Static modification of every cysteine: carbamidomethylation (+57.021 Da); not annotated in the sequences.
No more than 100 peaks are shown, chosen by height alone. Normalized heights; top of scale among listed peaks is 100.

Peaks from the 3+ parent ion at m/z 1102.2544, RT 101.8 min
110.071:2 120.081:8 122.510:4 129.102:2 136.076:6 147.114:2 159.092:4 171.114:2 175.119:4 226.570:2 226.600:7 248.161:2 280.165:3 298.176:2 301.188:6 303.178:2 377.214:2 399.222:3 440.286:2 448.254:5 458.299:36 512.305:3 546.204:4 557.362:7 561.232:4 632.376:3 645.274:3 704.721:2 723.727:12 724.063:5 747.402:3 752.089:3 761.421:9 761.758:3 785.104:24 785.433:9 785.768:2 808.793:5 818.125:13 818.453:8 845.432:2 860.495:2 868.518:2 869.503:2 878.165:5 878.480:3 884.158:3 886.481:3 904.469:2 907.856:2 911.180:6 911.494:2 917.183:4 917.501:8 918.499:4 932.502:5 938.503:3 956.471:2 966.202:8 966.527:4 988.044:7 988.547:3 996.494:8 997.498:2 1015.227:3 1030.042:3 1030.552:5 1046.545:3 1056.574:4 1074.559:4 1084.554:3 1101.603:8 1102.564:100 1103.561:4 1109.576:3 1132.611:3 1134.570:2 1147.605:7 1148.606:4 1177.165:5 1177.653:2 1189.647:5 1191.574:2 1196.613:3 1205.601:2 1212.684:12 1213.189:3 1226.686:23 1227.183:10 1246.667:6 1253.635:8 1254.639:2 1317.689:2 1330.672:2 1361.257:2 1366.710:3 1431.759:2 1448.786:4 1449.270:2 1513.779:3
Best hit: AVDLIVKEPATLLEYSMNAVTEGIDAIATTR [99%]
Modifications: none | Molecular formula: C145H242N36O49S | Intensity explained: 14% | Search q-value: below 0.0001 | Observed mass: 3303.741 Da | Order not fixed by the main ion series: A1-V2, D3-L4, V6-E8, P9-T11, L12-M17, A26-I27
Marked peaks:
* 917.50 = y9
* 1147.61 = y11
* 1246.67 = y12
* 136.08 = Y immonium
* 448.25 = y4
* 1030.55 = b19^2+ 13C
* 175.12 = y1
* 918.50 = y9 13C
* 1148.61 = y11 13C
* 1046.55 = y10
* 1030.04 = b19^2+
* 399.22 = b4
* 632.38 = y6
* 747.40 = y7
* 1084.55 = y20^2+
* 512.31 = b5
* 1431.76 = y14
* 860.50 = y8
* 377.21 = y3
* 868.52 = b8
* 171.11 = b2
* 1317.69 = y13

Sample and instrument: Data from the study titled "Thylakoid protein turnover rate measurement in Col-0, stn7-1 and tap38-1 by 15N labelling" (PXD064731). Species of origin: Arabidopsis thaliana. The sample: strain: Col-0; genotype: wild type; treatment: 15N metabolic labelling. The protease used was trypsin. Fragmentation: HCD; instrument: Orbitrap Exploris 240.